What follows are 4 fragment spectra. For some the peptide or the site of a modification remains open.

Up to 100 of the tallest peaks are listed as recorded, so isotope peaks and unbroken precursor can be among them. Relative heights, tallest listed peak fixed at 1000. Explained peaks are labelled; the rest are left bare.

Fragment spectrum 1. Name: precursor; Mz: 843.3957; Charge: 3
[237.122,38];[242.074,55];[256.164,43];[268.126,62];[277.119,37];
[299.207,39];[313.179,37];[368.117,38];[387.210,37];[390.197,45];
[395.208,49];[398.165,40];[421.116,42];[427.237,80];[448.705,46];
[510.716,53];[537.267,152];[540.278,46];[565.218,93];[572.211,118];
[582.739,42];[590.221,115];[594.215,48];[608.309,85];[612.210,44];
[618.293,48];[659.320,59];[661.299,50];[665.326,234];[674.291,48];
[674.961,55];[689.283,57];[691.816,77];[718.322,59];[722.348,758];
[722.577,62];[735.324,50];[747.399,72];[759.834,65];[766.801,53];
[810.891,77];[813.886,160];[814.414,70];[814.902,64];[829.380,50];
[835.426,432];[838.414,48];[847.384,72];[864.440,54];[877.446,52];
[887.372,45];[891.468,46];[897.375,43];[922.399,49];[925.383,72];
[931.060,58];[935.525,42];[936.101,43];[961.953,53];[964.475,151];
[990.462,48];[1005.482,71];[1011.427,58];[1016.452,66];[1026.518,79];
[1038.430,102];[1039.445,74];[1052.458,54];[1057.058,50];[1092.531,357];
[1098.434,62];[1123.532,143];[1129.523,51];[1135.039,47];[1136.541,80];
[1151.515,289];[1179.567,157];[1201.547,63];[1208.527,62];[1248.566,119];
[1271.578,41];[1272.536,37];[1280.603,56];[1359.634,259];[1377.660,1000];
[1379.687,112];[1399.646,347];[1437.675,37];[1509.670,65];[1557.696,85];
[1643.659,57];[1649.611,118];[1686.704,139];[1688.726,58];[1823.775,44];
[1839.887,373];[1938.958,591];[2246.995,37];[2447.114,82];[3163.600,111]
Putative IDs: none found
Neutral mass: 2527.165 Da

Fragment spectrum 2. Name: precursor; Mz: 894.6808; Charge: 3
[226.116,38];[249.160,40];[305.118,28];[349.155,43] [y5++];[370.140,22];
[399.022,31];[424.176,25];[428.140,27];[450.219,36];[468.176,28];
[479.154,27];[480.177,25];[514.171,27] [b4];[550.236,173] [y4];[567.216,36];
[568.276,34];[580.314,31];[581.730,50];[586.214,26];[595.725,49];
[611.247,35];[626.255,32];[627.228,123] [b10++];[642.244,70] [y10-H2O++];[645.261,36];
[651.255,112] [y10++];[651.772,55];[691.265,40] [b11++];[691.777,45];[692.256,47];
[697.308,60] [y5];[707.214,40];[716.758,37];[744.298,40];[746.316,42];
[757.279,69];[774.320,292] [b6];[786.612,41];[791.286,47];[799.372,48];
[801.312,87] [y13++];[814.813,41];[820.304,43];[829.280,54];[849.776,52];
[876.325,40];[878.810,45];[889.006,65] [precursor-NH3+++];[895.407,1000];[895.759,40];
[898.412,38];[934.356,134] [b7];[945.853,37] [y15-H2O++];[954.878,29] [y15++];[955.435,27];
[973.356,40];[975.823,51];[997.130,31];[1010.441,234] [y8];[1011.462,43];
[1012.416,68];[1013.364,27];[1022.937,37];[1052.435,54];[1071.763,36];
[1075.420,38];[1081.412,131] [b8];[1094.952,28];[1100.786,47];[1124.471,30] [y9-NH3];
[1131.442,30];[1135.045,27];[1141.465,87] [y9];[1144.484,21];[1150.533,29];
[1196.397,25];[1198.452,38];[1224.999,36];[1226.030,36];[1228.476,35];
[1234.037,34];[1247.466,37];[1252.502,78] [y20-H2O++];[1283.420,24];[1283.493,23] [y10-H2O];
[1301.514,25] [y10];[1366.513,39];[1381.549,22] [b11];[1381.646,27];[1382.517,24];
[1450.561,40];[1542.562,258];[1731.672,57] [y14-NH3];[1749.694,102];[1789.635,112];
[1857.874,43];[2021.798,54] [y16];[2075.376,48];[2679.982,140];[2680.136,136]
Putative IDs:
#1 C(+57.02)HESFLC(+57.02)FN(+0.98)GQC(+57.02)MDPTFQC(+57.02)SR: 70%
#2 C(+57.02)HESFLC(+57.02)FNGQ(+0.98)C(+57.02)MDPTFQC(+57.02)SR: 30%
The peaks do not settle the modification site.
Source protein: Disintegrin and metalloproteinase domain-containing protein 1b (Adam1b, Q8R534) | Protein positions: 494-514 | Neutral mass: 2681.021 Da

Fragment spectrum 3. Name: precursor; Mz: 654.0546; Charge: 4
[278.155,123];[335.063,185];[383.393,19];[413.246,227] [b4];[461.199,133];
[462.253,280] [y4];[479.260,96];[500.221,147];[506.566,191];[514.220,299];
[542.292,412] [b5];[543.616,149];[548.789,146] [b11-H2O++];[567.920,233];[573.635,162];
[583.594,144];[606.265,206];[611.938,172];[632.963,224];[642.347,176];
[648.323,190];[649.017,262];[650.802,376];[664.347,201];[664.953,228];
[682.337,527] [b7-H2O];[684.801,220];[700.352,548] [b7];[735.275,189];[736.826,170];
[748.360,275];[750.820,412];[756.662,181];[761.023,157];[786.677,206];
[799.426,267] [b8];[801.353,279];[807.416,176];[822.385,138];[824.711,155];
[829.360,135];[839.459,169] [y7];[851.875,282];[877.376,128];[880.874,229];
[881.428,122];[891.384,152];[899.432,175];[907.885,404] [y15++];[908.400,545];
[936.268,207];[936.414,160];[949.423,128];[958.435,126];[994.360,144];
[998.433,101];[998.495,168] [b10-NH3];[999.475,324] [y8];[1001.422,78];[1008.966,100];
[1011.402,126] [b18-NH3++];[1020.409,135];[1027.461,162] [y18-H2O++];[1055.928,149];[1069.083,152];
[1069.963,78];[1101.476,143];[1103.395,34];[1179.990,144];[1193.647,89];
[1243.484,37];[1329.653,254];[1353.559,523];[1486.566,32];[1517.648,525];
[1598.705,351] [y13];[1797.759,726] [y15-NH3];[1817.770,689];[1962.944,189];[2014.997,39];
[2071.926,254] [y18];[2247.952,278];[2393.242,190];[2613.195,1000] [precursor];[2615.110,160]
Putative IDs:
#1 KVNAEGTVDTVFSEVC(+57.02)TYLDSLK + a calcium ion in place of two protons (+37.947 Da) (site open): 40%
#2 none of these: 60%
Neutral mass: 2612.189 Da

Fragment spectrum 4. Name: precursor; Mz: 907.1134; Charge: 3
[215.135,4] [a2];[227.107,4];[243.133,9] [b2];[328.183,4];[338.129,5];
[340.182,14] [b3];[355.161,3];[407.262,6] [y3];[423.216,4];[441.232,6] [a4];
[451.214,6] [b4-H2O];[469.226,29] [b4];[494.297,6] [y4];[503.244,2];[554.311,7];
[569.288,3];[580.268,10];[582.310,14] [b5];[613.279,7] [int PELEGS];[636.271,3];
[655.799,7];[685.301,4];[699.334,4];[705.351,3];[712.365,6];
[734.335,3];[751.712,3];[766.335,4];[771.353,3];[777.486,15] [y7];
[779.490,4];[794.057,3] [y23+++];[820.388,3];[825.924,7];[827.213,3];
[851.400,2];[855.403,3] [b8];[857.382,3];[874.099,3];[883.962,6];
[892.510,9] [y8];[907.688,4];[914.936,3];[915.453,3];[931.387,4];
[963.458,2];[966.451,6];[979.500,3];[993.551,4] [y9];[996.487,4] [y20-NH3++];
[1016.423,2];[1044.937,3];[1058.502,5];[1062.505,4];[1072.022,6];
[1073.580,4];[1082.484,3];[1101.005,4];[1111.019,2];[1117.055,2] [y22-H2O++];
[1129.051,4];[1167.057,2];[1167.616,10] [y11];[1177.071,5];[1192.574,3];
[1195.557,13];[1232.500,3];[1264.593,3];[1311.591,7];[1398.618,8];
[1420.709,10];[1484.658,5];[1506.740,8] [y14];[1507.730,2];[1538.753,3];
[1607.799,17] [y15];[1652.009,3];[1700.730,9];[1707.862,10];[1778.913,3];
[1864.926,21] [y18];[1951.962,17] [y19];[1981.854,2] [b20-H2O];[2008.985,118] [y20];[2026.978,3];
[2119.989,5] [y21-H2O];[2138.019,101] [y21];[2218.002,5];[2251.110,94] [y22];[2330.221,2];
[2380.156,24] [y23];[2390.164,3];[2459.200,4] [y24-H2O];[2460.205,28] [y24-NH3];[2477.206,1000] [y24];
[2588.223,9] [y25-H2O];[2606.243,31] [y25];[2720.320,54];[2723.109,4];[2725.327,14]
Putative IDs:
#1 IEPELEGSSAVTSHDSSTN(+0.98)GLISFIK: 85%
#2 none of these: 15%
PTMs: deamidation on N19 | Calculated monoisotopic mass: 2718.3236 Da | Source protein: Glucose-6-phosphate isomerase (Gpi, P06745) | Protein positions: 525-550 | Neutral mass: 2718.318 Da

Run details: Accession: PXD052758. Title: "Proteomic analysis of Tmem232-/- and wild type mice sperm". This sample is of Mus musculus origin. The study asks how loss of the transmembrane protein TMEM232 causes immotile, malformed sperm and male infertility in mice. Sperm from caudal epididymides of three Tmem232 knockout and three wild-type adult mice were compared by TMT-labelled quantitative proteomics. Cleavage enzyme: trypsin. The instrument in this experiment was timsTOF Pro. Multiply charged fragments may be listed at their singly charged m/z, since the data were charge-deconvoluted.